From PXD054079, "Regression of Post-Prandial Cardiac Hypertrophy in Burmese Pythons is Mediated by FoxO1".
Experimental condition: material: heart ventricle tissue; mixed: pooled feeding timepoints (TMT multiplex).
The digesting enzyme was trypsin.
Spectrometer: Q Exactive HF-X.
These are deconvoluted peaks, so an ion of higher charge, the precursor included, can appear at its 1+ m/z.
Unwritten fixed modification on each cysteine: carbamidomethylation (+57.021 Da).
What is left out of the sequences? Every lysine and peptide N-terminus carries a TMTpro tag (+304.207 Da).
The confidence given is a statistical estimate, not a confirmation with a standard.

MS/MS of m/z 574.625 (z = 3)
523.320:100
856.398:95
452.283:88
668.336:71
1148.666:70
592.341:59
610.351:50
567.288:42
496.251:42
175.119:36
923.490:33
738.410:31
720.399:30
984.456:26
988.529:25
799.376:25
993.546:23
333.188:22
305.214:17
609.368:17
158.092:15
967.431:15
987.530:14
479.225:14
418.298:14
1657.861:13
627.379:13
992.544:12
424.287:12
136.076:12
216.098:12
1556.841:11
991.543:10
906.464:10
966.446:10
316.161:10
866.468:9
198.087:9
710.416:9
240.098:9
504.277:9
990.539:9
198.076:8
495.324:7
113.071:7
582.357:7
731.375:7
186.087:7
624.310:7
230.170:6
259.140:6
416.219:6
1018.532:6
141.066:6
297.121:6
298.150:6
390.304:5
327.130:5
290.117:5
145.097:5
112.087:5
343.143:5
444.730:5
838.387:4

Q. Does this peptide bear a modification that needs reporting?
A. No reportable modification.

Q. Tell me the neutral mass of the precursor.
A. The expression (m/z − 1.00728) × 3 evaluates to 1720.853 Da.

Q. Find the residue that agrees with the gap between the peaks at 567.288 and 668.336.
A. The gap equals 101.048 and corresponds to threonine (T), which has a residue mass of 101.048.

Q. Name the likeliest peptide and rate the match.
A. FASQQGMTAYGTR
Certainty: 99%

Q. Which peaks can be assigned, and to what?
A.
112.087,immonium R-NH3
136.076,immonium Y
158.092,y1-NH3
175.119,y1
186.087,QG internal
198.087,SQ-H2O internal
216.098,SQ internal
259.140,y2-NH3
290.117,GMT internal
305.214,whole tag
316.161,y3-NH3
333.188,y3
424.287,a1
452.283,b1
479.225,y4-NH3
495.324,a2
496.251,y4
523.320,b2
567.288,y5
582.357,a3
592.341,b3-H2O
610.351,b3
668.336,y6
710.416,a4
720.399,b4-H2O
738.410,b4
799.376,y7
838.387,y8-H2O
856.398,y8
866.468,b5
906.464,b6-NH3
923.490,b6
966.446,y9-H2O
967.431,y9-NH3
984.456,y9

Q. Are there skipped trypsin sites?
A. Missed sites: 0.

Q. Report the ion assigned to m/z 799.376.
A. The ion y7 gives the peak at m/z 799.376; it corresponds to the last 7 residues (MTAYGTR), charge 1+.

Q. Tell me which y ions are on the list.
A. y1, y3, y4, y5, y6, y7, y8 and y9.